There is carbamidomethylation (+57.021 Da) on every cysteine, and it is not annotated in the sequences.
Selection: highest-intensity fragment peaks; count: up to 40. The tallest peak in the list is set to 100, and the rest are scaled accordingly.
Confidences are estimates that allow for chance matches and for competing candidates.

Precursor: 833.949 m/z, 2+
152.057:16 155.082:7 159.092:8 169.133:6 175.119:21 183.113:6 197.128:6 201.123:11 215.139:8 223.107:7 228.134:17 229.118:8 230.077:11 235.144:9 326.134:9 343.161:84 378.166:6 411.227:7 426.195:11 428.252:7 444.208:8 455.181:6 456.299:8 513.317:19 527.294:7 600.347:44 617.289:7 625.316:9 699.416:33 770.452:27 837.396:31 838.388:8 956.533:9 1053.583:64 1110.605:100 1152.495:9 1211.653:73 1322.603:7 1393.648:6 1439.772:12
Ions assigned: 155.08 (GP internal), 159.09 (imm. W), 175.12 (y1), 197.13 (LT-H2O internal), 201.12 (DL-CO internal), 215.14 (LT internal), 228.13 (b2), 229.12 (DL internal), 230.08 (ND internal), 326.13 (b3-NH3), 343.16 (b3), 444.21 (NDLT internal), 513.32 (y5), 527.29 (y10²⁺), 600.35 (y6), 699.42 (y7), 770.45 (y8), 956.53 (y9), 1053.58 (y10), 1110.61 (y11), 1211.65 (y12), 1439.77 (y14)
Putative peptide: LNDLTGPWAVSGPALR
P(correct): 99%
PTMs: none
Monoisotopic mass: 1665.8839 Da
Matched intensity: 78%
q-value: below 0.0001
From protein: threonine-phosphate decarboxylase (cobC, Q3V7J2)
Protein positions: 221-236
Organism: Ruegeria pomeroyi
Order not shown by the fragments: L1-N2, G12-L15
Further peaks fit a co-eluting peptide: QASNAGPVAELAAAVEADPDNHQAR, 3+, precursor 834.74. Ions: 625.32 (y5), 837.40 (y7), 1322.60 (y12), 1393.65 (y13)

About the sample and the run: The study covers Alteromonas macleodii and Ruegeria pomeroyi DSS-3. Experimental condition: strain: DSS-3; material: cells; medium: glucose + acetate. Peptides were generated by digestion with trypsin. The instrument used was Orbitrap Fusion.